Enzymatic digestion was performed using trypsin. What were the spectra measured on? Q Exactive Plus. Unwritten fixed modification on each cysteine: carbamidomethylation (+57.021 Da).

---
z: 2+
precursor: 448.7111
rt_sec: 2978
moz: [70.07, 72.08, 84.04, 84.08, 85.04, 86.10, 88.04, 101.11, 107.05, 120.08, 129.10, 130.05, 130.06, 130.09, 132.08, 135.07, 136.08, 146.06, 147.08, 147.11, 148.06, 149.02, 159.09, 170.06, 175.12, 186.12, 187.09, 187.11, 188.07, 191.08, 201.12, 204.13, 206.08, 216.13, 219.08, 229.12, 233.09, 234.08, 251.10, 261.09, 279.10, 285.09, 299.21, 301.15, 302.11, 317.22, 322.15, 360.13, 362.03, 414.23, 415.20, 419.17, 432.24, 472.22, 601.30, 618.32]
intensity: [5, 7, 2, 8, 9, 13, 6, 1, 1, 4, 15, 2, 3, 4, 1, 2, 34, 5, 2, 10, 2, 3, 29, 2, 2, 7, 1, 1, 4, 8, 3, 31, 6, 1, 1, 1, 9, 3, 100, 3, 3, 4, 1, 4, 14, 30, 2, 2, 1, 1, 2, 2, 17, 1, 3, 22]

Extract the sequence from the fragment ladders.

Charge 2+ and m/z 448.7111 put the neutral mass of the precursor at 895.408 Da.

In the y series, reading runs from the C-terminus and begins at water plus a proton (19.018):
y1 147.11: +128.09 = K
y2 204.13: +57.02 = G
y3 317.22: +113.09 = L/I
y4 432.24: +115.02 = D
y5 618.32: +186.08 = W
Subtract the last y ion from the whole peptide (MH+): 278.09 = possibly D + Y, or F + M, or M + M(+15.99)

Result: [gap 278.09]WDLGK, incomplete where a mass is shown. I and L are not distinguished.

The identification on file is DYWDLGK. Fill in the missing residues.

278.09: DY, 278.090 by calculation
The whole peptide comes to 895.408 Da, against 895.408 measured.

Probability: 99%
Labelled peaks:
84.08,Imm-K-NH3
86.10,Imm-L/I
88.04,a1
101.11,Imm-K
129.10,y1-H2O
130.09,y1-NH3
136.08,Imm-Y
147.11,y1
159.09,Imm-W
186.12,y2-H2O
187.11,y2-NH3
201.12,DL-CO internal
204.13,y2
229.12,DL internal
251.10,a2
261.09,b2-H2O
279.10,b2
299.21,y3-H2O
301.15,y5-NH3^2
302.11,WD internal
317.22,y3
414.23,y4-H2O
415.20,WDL internal
432.24,y4
472.22,WDLG internal
601.30,y5-NH3
618.32,y5